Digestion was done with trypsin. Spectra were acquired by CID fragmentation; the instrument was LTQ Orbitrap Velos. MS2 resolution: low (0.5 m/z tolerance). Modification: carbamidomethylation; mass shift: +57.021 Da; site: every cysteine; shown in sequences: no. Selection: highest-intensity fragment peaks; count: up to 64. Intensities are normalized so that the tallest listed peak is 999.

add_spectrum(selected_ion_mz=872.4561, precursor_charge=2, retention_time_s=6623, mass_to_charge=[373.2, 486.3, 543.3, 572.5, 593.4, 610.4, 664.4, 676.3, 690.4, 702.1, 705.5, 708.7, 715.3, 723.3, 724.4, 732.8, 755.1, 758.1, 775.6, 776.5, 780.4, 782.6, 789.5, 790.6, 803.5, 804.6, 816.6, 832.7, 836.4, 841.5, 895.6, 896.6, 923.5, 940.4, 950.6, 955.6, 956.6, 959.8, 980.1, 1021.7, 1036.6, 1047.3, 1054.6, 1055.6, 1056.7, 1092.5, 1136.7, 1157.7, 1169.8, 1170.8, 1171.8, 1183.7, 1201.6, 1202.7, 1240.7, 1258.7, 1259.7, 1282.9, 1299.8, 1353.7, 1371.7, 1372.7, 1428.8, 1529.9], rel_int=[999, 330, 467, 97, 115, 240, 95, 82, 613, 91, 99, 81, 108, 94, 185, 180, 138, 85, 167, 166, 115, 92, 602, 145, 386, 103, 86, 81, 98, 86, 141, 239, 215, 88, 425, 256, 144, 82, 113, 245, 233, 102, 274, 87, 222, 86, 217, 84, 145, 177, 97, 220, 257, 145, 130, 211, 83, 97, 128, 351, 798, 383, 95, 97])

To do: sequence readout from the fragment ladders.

Precursor: m/z 872.4561; charge: 2+; neutral mass: 1742.898 Da.

y ions read from the C-terminal end; the starting point is water plus a proton (19.018):
y? 373.2: +354.2 = residues not identified by this step
y? 486.3: +113.1 = L/I
y? 543.3: +57.0 = G
y? 690.4: +147.1 = F
y? 803.5: +113.1 = L/I
y? 950.6: +147.1 = F
y? 1021.7: +71.1 = A
y? 1136.7: +115.0 = D
y? 1299.8: +163.1 = Y
y? 1428.8: +129.0 = E
y? 1529.9: +101.1 = T
The last y ion falls 214.0 short of MH+, which corresponds to possibly D + V, or L/I + T (order not shown)

Series: b; read from: N-terminus; start: a proton (1.007):
b? 723.3: +722.3 = residues not identified by this step
b? 1054.6: +331.3 = residues not identified by this step
b? 1201.6: +147.0 = F
b? 1258.7: +57.1 = G
b? 1371.7: +113.0 = L/I
Step from the final b ion to the whole peptide (MH+ - H2O): 354.2 = residues not identified by this step

Result: <gap 214.0>TEYDAFLFGL<gap 354.2>, incomplete where a mass is shown. Any L could be I.

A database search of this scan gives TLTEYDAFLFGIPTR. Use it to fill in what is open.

TL weighs 214.132, for the gap of 214.0.
PTR weighs 354.202, for the gap of 354.2.
Its calculated mass is 1742.888 Da, and the precursor gives 1742.898.

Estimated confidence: very strong
Identified fragments: 373.2: y(3), 486.3: y(4), 543.3: y(5), 690.4: y(6), 723.3: b(6), 803.5: y(7), 804.6: y(7) isotope, 923.5: b(8)-H2O, 950.6: y(8), 1021.7: y(9), 1036.6: b(9)-H2O, 1054.6: b(9), 1055.6: b(9) isotope, 1136.7: y(10), 1183.7: b(10)-H2O, 1201.6: b(10), 1202.7: b(10) isotope, 1258.7: b(11), 1259.7: b(11) isotope, 1299.8: y(11), 1353.7: b(12)-H2O, 1371.7: b(12), 1372.7: b(12) isotope, 1428.8: y(12), 1529.9: y(13)